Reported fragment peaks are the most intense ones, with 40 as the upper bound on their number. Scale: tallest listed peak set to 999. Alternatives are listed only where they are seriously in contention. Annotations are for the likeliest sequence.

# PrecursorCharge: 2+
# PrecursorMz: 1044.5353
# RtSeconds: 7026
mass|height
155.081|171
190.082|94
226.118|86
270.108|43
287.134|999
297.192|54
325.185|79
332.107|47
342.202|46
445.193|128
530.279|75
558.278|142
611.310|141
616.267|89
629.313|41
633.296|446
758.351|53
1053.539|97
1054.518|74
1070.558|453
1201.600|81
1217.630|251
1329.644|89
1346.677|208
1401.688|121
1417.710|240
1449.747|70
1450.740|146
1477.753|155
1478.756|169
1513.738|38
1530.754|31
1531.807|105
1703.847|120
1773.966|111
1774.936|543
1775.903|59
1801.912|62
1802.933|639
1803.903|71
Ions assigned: nothing assigned
Best candidate: no reliable match

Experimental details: Source species: Sordaria macrospora. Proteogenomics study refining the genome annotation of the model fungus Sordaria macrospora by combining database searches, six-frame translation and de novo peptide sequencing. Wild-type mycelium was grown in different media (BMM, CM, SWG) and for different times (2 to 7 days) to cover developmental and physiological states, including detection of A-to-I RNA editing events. Digestion: trypsin.